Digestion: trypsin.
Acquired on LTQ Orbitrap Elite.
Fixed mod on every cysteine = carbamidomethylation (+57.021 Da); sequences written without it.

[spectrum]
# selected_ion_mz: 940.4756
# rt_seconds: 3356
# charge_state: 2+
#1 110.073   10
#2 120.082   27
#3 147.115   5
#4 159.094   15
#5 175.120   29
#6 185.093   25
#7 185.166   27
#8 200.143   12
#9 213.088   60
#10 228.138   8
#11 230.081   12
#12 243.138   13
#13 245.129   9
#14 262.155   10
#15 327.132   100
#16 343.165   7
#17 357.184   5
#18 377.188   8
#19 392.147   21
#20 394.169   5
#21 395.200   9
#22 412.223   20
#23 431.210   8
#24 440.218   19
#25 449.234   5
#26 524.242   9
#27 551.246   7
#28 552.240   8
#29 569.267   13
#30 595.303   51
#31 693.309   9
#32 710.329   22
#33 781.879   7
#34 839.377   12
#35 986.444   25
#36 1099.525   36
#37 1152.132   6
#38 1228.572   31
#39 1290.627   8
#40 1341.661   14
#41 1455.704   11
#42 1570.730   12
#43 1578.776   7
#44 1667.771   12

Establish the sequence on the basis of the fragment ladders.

The precursor m/z of 940.4756 at charge 2+ translates to a neutral mass of 1878.937 Da.

y series (read from the C-terminus; start 19.018, water plus a proton):
y1 175.120: +156.102 = R
y2 262.155: +87.035 = S
y4 595.303: +333.148 = possibly F + W
y5 710.329: +115.026 = D
y6 839.377: +129.048 = E
y7 986.444: +147.067 = F
y8 1099.525: +113.081 = L/I
y9 1228.572: +129.047 = E
y10 1341.661: +113.089 = L/I
y11 1455.704: +114.043 = N
y12 1570.730: +115.026 = D
y13 1667.771: +97.041 = P
What is left from the last y ion to MH+: 212.17 = an unread stretch

These steps get as far as {212.17}PDNLELFED{333.148}SR, leaving the gaps open. I and L are not distinguished.

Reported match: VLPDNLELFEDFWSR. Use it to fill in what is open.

- VL: calculated 212.152, observed 212.17
- FW: calculated 333.148, observed 333.148
Its calculated mass is 1878.915 Da, and the precursor gives 1878.937.

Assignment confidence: 0.99
Peak identities: 120.082 = immonium F | 159.094 = immonium W | 175.120 = y1 | 185.093 = PD-CO internal | 185.166 = a2 | 200.143 = NL-CO internal | 213.088 = PD internal | 228.138 = NL internal | 230.081 = DN internal | 243.138 = LE internal | 245.129 = y2-NH3 | 262.155 = y2 | 327.132 = PDN internal | 343.165 = DNL internal | 392.147 = FED internal | 431.210 = y3-NH3 | 440.218 = LPDN internal | 595.303 = y4 | 693.309 = y5-NH3 | 710.329 = y5 | 839.377 = y6 | 986.444 = y7 | 1099.525 = y8 | 1228.572 = y9 | 1341.661 = y10 | 1455.704 = y11 | 1570.730 = y12 | 1667.771 = y13